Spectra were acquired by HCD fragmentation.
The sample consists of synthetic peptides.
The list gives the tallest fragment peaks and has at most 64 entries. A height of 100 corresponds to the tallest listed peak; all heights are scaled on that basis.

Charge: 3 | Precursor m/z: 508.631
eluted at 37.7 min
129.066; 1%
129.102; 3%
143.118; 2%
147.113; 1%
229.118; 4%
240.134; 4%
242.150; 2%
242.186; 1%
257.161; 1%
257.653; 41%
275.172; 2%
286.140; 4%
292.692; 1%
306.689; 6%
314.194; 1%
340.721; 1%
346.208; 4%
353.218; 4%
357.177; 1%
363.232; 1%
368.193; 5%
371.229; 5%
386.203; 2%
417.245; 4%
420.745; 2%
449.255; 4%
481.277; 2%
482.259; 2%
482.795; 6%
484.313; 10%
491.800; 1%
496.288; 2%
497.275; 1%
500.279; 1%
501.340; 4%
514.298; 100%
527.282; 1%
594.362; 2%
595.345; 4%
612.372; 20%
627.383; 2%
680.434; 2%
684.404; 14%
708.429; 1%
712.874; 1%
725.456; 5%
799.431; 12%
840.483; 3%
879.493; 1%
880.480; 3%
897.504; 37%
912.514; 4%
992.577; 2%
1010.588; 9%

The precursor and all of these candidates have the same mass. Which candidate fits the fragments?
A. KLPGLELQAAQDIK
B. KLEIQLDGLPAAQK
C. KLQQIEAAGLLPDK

Candidate B: KLEIQLDGLPAAQK. In terms of matched b and y ions, the counts are 2 for A, 23 for B and 2 for C.

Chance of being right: 0.99
Labelled peaks: 129.102 y1-18; 147.113 y1; 229.118 internal LD; 240.134 internal PAA; 242.150 internal IQ; 242.186 b2; 257.161 y2-18; 257.653 y5(2+); 275.172 y2; 286.140 internal LDG; 306.689 b5(2+); 314.194 y6(2+); 346.208 y3; 353.218 b3-18; 357.177 internal QLD; 363.232 b6(2+); 368.193 internal PAAQ; 371.229 b3; 417.245 y4; 420.745 b7(2+); 449.255 b8(2+); 484.313 b4; 497.275 y5-17; 514.298 y5; 594.362 b5-18; 595.345 b5-17; 612.372 b5; 627.383 y6; 684.404 y7; 708.429 b6-17; 725.456 b6; 799.431 y8; 840.483 b7; 879.493 b8-18; 880.480 b8-17; 897.504 b8; 912.514 y9; 992.577 b9-18; 1010.588 b9